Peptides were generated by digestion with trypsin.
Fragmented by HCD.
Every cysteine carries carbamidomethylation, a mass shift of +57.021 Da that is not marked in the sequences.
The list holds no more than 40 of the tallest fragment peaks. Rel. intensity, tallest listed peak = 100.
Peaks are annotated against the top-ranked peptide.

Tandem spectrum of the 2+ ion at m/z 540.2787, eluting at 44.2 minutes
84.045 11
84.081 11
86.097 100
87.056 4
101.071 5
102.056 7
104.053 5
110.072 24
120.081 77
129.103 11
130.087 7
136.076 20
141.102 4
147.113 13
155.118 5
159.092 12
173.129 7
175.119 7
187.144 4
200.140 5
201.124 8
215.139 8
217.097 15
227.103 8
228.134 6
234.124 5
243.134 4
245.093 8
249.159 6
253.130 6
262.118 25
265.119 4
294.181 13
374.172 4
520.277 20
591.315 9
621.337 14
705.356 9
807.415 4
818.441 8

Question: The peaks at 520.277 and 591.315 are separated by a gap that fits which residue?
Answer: The spacing comes out at 71.038. That corresponds to alanine (A), residue mass 71.037.

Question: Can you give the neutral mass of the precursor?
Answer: 1078.543 Da, obtained as 2 × (m/z − 1.00728).

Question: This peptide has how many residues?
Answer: The peptide has 9 residues.

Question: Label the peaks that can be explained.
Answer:
y(1) 147.113
y(2) 294.181
y(4) 520.277
y(5) 591.315
y(6) 705.356
y(7) 818.441
b(2) 262.118
y(1)-H2O 129.103
y(1)-NH3 130.087
b(2)-NH3 245.093
a(2) 234.124
internal NI-CO 200.140
internal PE 227.103
internal NI 228.134
internal PEF 374.172
immonium E-H2O 84.045
immonium K-NH3 84.081
immonium L/I 86.097
immonium N 87.056
immonium E 102.056
immonium F 120.081

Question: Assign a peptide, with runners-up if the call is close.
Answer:
  FNINAPEFK - very high